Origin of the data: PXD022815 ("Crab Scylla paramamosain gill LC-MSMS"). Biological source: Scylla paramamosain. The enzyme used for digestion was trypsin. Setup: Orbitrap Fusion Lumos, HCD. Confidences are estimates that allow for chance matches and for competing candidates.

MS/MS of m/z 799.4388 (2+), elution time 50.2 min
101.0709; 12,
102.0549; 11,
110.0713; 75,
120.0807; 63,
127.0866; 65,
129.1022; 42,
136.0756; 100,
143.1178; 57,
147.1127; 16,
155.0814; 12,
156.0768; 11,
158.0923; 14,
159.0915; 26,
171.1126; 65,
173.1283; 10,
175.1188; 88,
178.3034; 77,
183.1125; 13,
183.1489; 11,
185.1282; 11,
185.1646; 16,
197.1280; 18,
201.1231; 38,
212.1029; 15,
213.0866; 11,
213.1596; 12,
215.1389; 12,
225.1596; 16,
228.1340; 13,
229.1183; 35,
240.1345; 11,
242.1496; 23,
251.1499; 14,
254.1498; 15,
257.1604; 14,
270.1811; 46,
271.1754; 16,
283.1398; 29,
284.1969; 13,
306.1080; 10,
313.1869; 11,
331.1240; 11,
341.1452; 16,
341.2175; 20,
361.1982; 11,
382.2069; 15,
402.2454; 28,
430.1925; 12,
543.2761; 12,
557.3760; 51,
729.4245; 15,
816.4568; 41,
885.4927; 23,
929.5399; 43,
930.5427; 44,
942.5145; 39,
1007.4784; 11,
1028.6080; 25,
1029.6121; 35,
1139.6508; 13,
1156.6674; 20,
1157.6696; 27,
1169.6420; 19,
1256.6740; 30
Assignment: VEISGGLGPSAGLVWR
Posterior probability: 99%
Molecular formula: C72H116N20O21 | Calculated mass: 1596.8624 Da | Explained intensity: 20% | Bonds covered: 8 of 15 | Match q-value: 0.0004 | Protein match: Alanine--glyoxylate aminotransferase (O3P69_000504, A0AAW0UW73) | Position in protein: 340-355 | Measured neutral mass: 1596.863 Da | Order not fixed by the main ion series: V1-E2, P9-V14
Ions assigned: 102.0549 = imm(E), 158.0923 = y1-17, 159.0915 = imm(W), 175.1188 = y1, 201.1231 = a2, 229.1183 = b2, 361.1982 = y2, 543.2761 = b6, 885.4927 = y8, 942.5145 = y9, 1169.6420 = y12, 1256.6740 = y13